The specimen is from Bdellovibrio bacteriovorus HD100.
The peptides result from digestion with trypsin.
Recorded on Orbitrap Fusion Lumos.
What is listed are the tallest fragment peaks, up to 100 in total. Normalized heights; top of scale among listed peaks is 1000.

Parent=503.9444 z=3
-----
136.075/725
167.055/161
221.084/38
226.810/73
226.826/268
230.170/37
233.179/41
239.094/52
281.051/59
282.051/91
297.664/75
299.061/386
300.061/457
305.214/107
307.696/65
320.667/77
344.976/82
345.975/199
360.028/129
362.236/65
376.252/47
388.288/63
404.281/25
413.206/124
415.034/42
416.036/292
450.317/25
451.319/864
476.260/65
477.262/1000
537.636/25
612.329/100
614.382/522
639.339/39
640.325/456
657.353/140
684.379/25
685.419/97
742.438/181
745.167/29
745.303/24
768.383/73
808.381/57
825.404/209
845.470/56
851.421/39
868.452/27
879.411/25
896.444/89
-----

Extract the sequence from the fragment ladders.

The 3+ precursor at m/z 503.9444 corresponds to a neutral mass of 1508.811 Da.

y fragments, read from the C-terminus, starting with one water and one proton (19.018):
y1 451.319: +432.301 = K(+304.21)
y2 614.382: +163.063 = Y
y3 685.419: +71.037 = A
y4 742.438: +57.019 = G
Step from the last y ion to MH+: 767.38 = an unassigned stretch

In the b series, reading runs from the N-terminus and begins at a proton (1.007):
b1 362.236: +361.229 = G with the terminal +304.21
b2 477.262: +115.026 = D
b3 640.325: +163.063 = Y
b4 768.383: +128.058 = Q
b5 825.404: +57.021 = G
b6 896.444: +71.040 = A
From: last b ion; to: whole peptide (MH+ - H2O); difference: 595.36 = a mass that would fit K(+304.21) + Y

The matched peptide reads (tmtpro)-GDYQGAYK(tmtpro) and has a calculated mass of 1508.812 Da.

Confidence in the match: 0.99
Fragment assignments: immonium Y = 136.075; cleaved tag = 305.214; y2²⁺ = 307.696; b1 = 362.236; y1 = 451.319; b2 = 477.262; a3 = 612.329; y2 = 614.382; b3 = 640.325; y3 = 685.419; y4 = 742.438; b4 = 768.383; b5-NH3 = 808.381; b5 = 825.404; a6 = 868.452; b6-NH3 = 879.411; b6 = 896.444